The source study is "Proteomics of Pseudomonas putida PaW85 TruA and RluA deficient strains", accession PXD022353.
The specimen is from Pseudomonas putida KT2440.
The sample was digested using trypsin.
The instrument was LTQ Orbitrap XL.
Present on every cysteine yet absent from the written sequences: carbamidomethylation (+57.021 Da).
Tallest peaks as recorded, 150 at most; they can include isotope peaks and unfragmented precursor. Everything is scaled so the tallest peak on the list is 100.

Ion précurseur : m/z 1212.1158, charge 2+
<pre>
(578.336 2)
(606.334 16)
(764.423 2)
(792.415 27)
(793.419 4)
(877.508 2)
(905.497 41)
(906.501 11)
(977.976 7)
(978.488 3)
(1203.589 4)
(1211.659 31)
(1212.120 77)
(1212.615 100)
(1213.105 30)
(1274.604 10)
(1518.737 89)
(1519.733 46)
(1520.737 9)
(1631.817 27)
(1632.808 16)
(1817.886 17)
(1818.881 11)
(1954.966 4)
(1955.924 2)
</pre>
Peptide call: IGQAVHWLPFPTTCNTPTQVR
Confidence: 90%
Other candidates: none
PTMs: only the fixed ones
Elemental formula: C109H167N31O30S
Calculated mass: 2422.2216 Da
Precursor mass error: -1.9 ppm
Explained intensity: 89%
Bonds covered: 5 of 20
Source protein: Heme iron utilization protein (PP_1358, Q88N58)
Position in protein: 224-244
Precursor neutral mass: 2422.217 Da
Stretches of unproven order: I1-V5, P9-F10, P11-R21
Identified fragments:
1212.615 → prec^2+ M+1
1518.737 → y13
1212.120 → prec^2+
1519.733 → y13 M+1
905.497 → b8
792.415 → b7
1631.817 → y14
1817.886 → y15
606.334 → b6
1632.808 → y14 M+1
906.501 → b8 M+1
1818.881 → y15 M+1
1274.604 → y11
1520.737 → y13 M+2
977.976 → y16^2+
793.419 → b7 M+1
1954.966 → y16
1203.589 → prec-NH3^2+
764.423 → a7
877.508 → a8
578.336 → a6